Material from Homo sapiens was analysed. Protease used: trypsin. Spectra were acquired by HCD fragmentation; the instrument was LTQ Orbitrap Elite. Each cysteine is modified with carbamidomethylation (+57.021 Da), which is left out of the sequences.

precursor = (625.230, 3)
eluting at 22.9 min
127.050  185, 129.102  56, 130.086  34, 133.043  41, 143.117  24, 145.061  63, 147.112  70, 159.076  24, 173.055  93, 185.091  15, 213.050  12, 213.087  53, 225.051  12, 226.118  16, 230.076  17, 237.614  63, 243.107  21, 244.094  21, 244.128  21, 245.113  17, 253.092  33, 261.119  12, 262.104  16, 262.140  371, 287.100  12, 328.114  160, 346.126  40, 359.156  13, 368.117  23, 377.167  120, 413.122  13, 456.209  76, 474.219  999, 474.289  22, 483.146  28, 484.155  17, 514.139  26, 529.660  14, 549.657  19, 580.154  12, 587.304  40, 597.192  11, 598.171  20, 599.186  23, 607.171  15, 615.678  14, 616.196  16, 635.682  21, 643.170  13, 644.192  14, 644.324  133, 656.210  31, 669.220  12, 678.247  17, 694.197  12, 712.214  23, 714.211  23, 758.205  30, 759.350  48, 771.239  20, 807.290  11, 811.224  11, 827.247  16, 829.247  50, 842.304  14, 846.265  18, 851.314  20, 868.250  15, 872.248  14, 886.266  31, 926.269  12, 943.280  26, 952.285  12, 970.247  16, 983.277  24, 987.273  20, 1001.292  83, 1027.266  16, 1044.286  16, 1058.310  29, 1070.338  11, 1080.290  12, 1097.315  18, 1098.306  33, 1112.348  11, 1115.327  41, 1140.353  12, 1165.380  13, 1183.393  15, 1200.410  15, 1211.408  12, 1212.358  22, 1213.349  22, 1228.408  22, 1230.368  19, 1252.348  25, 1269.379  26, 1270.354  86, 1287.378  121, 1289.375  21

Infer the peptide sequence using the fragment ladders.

Precursor m/z = 625.230, charge = 3+, neutral mass = 1872.668 Da.

Take water plus a proton (19.018) as the start and read the y series from the C-terminus:
y1 147.112: +128.094 = K
y2 262.140: +115.028 = D
y3 377.167: +115.027 = D
y4 474.219: +97.052 = P
y5 587.304: +113.085 = L/I
y6 644.324: +57.020 = G
y7 759.350: +115.026 = D
The whole peptide (MH+) lies 1114.33 above the last y ion, matching an unread stretch

b series, reading in from the N-terminus, initial value a proton (1.007):
b2 173.055: +172.048 = a gap consistent with D + G
b3 244.094: +71.039 = A
b 656.210: +412.116 = an unread stretch
b 771.239: +115.029 = D
b 886.266: +115.027 = D
b 1001.292: +115.026 = D
b 1115.327: +114.035 = N
b 1230.368: +115.041 = D
b 1287.378: +57.010 = G

From these steps alone: <172.048>A<412.116>DDDNDGLPDDK. Any L could be I.

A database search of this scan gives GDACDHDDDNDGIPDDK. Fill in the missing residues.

GD weighs 172.048, for the gap of 172.048.
C(+57.02)DH weighs 412.117, for the gap of 412.116.
Calculated mass 1872.670 Da; observed 1872.668 Da.

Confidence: 0.99
Interpreted peaks:
- 474.219: y(4)
- 262.140: y(2)
- 328.114: int. PDD
- 644.324: y(6)
- 1287.378: b(12)
- 377.167: y(3)
- 173.055: b(2)
- 1270.354: b(12)-NH3
- 1001.292: b(9)
- 456.209: y(4)-H2O
- 147.112: y(1)
- 145.061: a(2)
- 237.614: y(4)(2+)
- 129.102: y(1)-H2O
- 213.087: int. PD
- 759.350: y(7)
- 133.043: immonium C(cam)
- 1115.327: b(10)
- 587.304: y(5)
- 130.086: y(1)-NH3
- 1098.306: b(10)-NH3
- 253.092: int. DH
- 886.266: b(8)
- 656.210: b(6)
- 483.146: int. DHDD
- 1269.379: b(12)-H2O
- 983.277: b(9)-H2O
- 368.117: int. DHD
- 1213.349: b(11)-NH3
- 1212.358: b(11)-H2O
- 635.682: b(12)-NH3(2+)
- 244.128: y(2)-H2O
- 244.094: b(3)
- 851.314: y(15)(2+)
- 771.239: b(7)
- 549.657: b(10)-NH3(2+)
- 1230.368: b(11)
- 1097.315: b(10)-H2O
- 230.076: int. DN
- 245.113: y(2)-NH3
- 185.091: int. PD-CO
- 868.250: b(8)-H2O
- 607.171: b(11)-NH3(2+)
- 615.678: b(11)(2+)
- 644.192: b(12)(2+)
- 842.304: y(15)-H2O(2+)
- 359.156: y(3)-H2O
- 413.122: int. CDH
- 287.100: int. NDG
- 807.290: y(14)-NH3(2+)